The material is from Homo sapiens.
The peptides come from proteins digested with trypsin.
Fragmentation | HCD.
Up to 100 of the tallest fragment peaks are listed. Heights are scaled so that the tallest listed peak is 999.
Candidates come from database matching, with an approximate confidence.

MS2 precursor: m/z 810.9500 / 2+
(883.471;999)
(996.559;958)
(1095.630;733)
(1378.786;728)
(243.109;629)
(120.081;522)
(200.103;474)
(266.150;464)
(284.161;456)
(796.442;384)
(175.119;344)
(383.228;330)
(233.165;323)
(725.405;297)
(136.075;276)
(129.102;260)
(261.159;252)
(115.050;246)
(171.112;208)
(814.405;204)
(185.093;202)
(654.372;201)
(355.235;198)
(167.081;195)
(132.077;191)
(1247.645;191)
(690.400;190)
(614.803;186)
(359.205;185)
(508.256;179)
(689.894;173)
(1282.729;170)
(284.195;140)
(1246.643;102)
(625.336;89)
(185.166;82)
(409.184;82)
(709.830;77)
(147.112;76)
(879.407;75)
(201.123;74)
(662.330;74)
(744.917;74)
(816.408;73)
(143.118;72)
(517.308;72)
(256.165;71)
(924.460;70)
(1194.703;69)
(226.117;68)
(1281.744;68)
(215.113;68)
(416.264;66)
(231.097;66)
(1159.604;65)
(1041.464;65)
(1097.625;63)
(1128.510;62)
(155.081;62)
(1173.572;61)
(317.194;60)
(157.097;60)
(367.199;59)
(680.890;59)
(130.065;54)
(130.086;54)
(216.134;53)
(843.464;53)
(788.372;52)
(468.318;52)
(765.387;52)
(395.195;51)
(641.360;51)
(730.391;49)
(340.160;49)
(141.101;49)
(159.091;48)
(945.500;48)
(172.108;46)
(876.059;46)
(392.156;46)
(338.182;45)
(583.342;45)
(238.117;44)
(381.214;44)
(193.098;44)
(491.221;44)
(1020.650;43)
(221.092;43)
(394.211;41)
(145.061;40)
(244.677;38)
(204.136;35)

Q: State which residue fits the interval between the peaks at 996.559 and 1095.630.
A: The observed gap, 99.071, agrees with the residue mass of valine (V), 99.068.

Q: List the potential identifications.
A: (carb)-AQPSVVLSAAHTVAAR
Estimated confidence: probable, 90%

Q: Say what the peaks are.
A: y1 (175.119), y3 (317.194), y4 (416.264), y5 (517.308), y6 (654.372), y7 (725.405), y8 (796.442), y9 (883.471), y10 (996.559), y11 (1095.630), y12 (1194.703), y13 (1281.744), y13++ (641.360), y14 (1378.786), y14++ (689.894), b1 (115.050), b2 (243.109), b3 (340.160), b6 (625.336), y14-H2O++ (680.890), y15-H2O++ (744.917), b4-H2O (409.184), b5-H2O (508.256), a2 (215.113), internal-VA-CO (143.118), internal-PS-CO (157.097), internal-PS-H2O (167.081), internal-VA (171.112), internal-PS (185.093), internal-LS (201.123), internal-QP (226.117), internal-PSV-H2O (266.150), internal-PSV (284.161), internal-HTV (338.182), internal-PSVV (383.228), internal-PSVVLS (583.342), y14++ isotope (690.400)